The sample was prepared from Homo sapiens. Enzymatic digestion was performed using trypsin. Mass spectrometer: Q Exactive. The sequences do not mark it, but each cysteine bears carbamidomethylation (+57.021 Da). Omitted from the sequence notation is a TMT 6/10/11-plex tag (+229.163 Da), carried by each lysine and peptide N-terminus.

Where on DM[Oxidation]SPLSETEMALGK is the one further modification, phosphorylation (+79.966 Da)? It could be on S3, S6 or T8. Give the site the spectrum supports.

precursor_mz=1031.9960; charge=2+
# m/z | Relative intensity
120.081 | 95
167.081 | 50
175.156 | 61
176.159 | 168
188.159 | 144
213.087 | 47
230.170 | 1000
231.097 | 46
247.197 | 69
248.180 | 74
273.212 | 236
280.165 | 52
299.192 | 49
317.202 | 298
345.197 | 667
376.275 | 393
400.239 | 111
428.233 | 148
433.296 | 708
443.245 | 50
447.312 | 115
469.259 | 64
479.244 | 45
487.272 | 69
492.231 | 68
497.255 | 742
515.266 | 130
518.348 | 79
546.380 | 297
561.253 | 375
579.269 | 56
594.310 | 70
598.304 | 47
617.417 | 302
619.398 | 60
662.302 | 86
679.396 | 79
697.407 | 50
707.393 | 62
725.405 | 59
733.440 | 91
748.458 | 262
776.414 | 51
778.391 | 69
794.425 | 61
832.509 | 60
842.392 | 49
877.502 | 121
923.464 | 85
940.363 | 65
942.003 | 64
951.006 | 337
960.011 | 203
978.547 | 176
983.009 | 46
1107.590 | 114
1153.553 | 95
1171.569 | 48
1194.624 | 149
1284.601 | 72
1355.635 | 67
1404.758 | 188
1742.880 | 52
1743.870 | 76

Localization to S3 is in line with y9 at 1194.624 and y11 at 1404.758; localization to S6 is not. Evidence: y7 at 978.547, y9 at 1194.624 and y11 at 1404.758. Fits S3. Does not fit T8. The modification is placed on S3, which gives DM[Oxidation]S[Phospho]PLSETEMALGK.

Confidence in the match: 0.99
Peak identities: 376.28 = y1; 433.30 = y2; 546.38 = y3; 617.42 = y4; 748.46 = y5; 877.50 = y6; 978.55 = y7; 1107.59 = y8; 1194.62 = y9; 1404.76 = y11; 345.20 = b1; 492.23 = b2; 428.23 = b2-CH4SO; 561.25 = b3-H3PO4; 317.20 = a1; 983.01 = prec-H3PO4++; 213.09 = int(ET-H2O); 231.10 = int(ET); 230.17 = intact tag